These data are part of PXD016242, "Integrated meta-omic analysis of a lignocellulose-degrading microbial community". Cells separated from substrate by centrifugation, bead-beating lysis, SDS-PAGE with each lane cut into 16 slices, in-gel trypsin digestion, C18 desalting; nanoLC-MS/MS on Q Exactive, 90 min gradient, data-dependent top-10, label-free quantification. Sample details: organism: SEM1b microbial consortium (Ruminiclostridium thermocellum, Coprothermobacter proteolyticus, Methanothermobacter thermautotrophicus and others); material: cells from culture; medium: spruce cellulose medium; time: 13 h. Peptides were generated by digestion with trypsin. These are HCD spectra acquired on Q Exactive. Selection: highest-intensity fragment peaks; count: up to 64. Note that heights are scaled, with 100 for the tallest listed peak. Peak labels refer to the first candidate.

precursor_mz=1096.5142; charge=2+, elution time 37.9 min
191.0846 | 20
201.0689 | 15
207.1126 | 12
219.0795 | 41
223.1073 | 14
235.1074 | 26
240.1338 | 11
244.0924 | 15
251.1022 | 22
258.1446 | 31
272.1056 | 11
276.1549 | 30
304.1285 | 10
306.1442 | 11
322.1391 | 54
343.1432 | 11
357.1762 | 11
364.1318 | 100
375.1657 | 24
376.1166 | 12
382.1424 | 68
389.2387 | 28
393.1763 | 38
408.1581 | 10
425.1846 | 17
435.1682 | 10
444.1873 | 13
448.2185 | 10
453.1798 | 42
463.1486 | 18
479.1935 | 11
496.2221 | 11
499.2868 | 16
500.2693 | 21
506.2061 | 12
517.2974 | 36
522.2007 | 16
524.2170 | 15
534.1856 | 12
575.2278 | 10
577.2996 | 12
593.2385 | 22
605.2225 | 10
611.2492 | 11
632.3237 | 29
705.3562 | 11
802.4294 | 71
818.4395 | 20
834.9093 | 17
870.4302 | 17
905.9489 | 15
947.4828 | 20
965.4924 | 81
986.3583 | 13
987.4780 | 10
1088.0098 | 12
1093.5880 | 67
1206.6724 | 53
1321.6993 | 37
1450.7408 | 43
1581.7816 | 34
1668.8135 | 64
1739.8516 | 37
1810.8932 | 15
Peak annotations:
a2: 191.0846
b2-H2O: 201.0689
int YA-CO: 207.1126
b2: 219.0795
int SY-CO: 223.1073
int YA: 235.1074
int DQ: 244.0924
int SY: 251.1022
y2-H2O: 258.1446
y2: 276.1549
int SYA-H2O: 304.1285
int YAA: 306.1442
int SYA: 322.1391
int LDQ: 357.1762
b3-H2O: 364.1318
int MED: 376.1166
b3: 382.1424
y3: 389.2387
int SYAA: 393.1763
a4: 425.1846
b4-H2O: 435.1682
b4: 453.1798
int SMED: 463.1486
a5: 496.2221
y4-H2O: 499.2868
y4-NH3: 500.2693
b5-H2O: 506.2061
y4: 517.2974
b5: 524.2170
b6-H2O: 593.2385
b6: 611.2492
y5: 632.3237
y7: 802.4294
y14(2+): 834.9093
y15(2+): 870.4302
y16(2+): 905.9489
y8-H2O: 947.4828
y8: 965.4924
b9: 986.3583
y17(2+): 987.4780
precursor-NH3(2+): 1088.0098
y9: 1093.5880
y10: 1206.6724
y11: 1321.6993
y12: 1450.7408
y13: 1581.7816
y14: 1668.8135
y15: 1739.8516
y16: 1810.8932
Best match: MSYAASMEDIKYGLDQLEK
Assignment confidence: 99%
Mods: none | Chemical formula: C95H150N22O33S2 | Monoisotopic mass: 2191.0177 Da | Cleavages seen: 15 of 18 | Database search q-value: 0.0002 | Protein match: Aminotransferase (COPRO5265_1194, B5Y9Q5) | Organism: Coprothermobacter proteolyticus | Precursor neutral mass: 2191.014 Da | Order not shown by the fragments: M1-S2, G13-L14, E18-K19